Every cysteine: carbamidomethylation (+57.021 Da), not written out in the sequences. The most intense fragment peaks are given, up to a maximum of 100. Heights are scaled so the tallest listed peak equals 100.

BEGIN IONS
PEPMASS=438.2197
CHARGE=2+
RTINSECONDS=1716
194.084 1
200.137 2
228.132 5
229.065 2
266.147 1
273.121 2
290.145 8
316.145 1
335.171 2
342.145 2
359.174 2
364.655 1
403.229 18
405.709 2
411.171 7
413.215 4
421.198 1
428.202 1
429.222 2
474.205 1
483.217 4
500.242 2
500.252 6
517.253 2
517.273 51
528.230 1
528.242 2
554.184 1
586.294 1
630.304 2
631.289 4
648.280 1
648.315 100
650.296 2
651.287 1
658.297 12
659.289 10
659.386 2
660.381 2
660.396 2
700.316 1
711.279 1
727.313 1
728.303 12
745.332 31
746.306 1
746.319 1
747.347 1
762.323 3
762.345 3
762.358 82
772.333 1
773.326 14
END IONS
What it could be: {"LNMNIDR": "very strong, 99%"}
PTMs: none
Theoretical neutral mass: 874.4331 Da
Mass error: -9.4 ppm
Bonds covered: 5 of 6
From protein: L-erythro-3,5-diaminohexanoate dehydrogenase N-terminal domain-containing protein (NEF87_002591, A0ABY6HUP6)
Residues: 133-139
Organism: Candidatus Lokiarchaeum
Order not fixed by the main ion series: D6-R7
Interpreted peaks: 200.137 is a2 | 228.132 is b2 | 273.121 is y2-NH3 | 290.145 is y2 | 316.145 is y5-NH3^2 | 342.145 is b3-NH3 | 359.174 is b3 | 403.229 is y3 | 429.222 is parent-H2O^2 | 500.242 is y4-NH3 | 517.273 is y4 | 586.294 is b5 | 630.304 is y5-H2O | 631.289 is y5-NH3 | 648.315 is y5 | 745.332 is y6-NH3 | 762.358 is y6

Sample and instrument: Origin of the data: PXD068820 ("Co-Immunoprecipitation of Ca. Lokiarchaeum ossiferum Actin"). Organism of origin: Candidatus Lokiarchaeum ossiferum. Conditions of this sample: material: formaldehyde-crosslinked cell lysate; treatment: IgG beads (control); extract: immunoprecipitation, on-bead digest. Cleaved with trypsin. Analysis was carried out on timsTOF HT.